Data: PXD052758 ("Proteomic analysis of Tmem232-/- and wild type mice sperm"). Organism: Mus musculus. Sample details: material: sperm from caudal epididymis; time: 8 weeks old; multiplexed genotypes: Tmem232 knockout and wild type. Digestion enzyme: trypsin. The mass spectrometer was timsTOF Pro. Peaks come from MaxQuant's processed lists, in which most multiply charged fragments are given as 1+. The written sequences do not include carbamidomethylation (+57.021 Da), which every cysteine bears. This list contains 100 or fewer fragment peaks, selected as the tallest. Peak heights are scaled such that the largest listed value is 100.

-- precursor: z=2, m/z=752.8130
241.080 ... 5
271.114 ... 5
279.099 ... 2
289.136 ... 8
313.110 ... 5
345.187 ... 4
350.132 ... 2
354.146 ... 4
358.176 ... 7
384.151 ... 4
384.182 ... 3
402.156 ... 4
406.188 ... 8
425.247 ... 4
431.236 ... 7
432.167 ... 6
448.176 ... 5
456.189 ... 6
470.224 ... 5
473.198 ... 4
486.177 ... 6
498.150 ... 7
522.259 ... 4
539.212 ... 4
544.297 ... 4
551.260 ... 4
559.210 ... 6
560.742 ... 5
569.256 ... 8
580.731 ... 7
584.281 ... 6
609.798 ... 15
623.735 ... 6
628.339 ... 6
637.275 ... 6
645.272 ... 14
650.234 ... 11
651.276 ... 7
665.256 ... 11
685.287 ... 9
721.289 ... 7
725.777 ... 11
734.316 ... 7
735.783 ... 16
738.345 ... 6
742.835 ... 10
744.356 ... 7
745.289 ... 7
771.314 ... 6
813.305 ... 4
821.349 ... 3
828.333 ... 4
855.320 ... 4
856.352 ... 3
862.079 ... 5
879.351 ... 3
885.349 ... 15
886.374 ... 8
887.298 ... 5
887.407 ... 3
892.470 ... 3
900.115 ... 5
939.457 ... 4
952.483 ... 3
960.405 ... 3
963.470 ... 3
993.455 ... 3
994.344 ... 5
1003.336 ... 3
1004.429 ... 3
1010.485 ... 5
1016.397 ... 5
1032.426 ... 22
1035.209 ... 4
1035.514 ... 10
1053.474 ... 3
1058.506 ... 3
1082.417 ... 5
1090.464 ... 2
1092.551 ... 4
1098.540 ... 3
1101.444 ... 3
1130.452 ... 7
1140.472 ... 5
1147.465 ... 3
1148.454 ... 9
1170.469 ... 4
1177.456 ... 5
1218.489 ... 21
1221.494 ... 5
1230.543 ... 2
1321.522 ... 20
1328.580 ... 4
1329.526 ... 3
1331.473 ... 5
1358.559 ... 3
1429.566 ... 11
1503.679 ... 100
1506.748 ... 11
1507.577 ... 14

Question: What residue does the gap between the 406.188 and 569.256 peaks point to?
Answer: Gap of 163.068 observed, consistent with residue mass 163.063 for tyrosine (Y).

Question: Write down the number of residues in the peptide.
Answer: Residue count: 14.

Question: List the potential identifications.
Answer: ASQADFNSDYSGDK
How sure: high

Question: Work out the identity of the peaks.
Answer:
y4 406.188
y5 569.256
y7 771.314
y8 885.349
y9 1032.426
y10 1147.465
y11 1218.489
b4 358.176
b5 473.198
b7 734.316
b8 821.349
y12-NH3 1329.526
y12-NH3(2+) 665.256
b10-NH3 1082.417

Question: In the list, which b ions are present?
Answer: b4, b5, b7 and b8.

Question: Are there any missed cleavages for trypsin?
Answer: None present.

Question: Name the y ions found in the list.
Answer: y4, y5, y7, y8, y9, y10 and y11.

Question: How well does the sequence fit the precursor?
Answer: Referenced to the computed m/z of 752.8130, the error is 0.0 ppm.